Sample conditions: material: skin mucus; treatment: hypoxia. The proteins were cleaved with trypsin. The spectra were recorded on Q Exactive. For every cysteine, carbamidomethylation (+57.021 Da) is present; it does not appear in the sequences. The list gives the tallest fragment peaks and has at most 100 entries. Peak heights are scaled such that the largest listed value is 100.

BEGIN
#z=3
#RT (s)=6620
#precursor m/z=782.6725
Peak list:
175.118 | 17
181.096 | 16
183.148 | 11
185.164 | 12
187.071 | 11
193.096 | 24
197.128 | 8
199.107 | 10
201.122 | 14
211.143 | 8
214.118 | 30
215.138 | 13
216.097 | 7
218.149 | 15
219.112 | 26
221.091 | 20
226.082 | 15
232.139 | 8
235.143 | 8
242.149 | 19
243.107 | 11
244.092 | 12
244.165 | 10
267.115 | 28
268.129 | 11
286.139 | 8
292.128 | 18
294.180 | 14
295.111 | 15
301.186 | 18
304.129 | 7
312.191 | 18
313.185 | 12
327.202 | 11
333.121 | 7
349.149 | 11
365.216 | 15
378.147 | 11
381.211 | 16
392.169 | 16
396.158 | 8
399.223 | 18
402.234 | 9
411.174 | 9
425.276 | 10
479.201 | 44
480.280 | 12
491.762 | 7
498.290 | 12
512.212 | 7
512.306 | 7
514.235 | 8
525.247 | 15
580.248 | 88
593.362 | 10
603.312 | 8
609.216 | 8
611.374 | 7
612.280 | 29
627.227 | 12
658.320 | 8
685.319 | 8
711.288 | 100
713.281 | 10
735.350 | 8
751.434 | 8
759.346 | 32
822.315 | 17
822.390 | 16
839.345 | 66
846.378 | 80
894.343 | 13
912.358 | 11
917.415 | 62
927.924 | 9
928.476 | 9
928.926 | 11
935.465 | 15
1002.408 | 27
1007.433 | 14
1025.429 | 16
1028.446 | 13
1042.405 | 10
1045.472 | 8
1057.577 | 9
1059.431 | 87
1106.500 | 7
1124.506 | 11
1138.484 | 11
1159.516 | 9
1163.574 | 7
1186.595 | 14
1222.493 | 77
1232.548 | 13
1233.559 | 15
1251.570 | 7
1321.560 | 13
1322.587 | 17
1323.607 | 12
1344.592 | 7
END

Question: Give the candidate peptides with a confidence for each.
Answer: YMTACPSTLVYGYQMTSCGR (confidence 0.99)

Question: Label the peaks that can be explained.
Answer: 175.118 -> y1, 193.096 -> int. YG-28, 197.128 -> int. TL-18, 215.138 -> int. TL, 221.091 -> int. YG, 232.139 -> y2, 267.115 -> a2, 268.129 -> int. PST-18, 286.139 -> int. PST, 292.128 -> int. YQ, 295.111 -> b2, 304.129 -> int. MTA, 333.121 -> int. TAC, 349.149 -> int. GYQ, 378.147 -> b3-18, 392.169 -> y3, 396.158 -> b3, 399.223 -> int. PSTL, 411.174 -> y7-18(2+), 479.201 -> y4, 498.290 -> int. PSTLV, 512.212 -> int. YGYQ, 580.248 -> y5, 609.216 -> b5-18, 627.227 -> b5, 711.288 -> y6, 759.346 -> y13-18(2+), 822.315 -> y7-17, 839.345 -> y7, 894.343 -> b8-18, 912.358 -> b8, 1002.408 -> y8, 1007.433 -> b9-18, 1042.405 -> y9-17, 1059.431 -> y9, 1106.500 -> b10-18, 1124.506 -> b10, 1222.493 -> y10, 1321.560 -> y11, 1344.592 -> b12
Probably co-isolated: LPTLSVSASSGGENQASFSCFAK, charge 3, m/z 782.38; its peaks: 211.143 -> b2, 218.149 -> y2, 312.191 -> b3, 365.216 -> y3, 425.276 -> b4, 512.306 -> b5, 525.247 -> y4, 611.374 -> b6, 612.280 -> y5, 846.378 -> y7, 917.415 -> y8, 1045.472 -> y9, 1159.516 -> y10, 1186.595 -> b13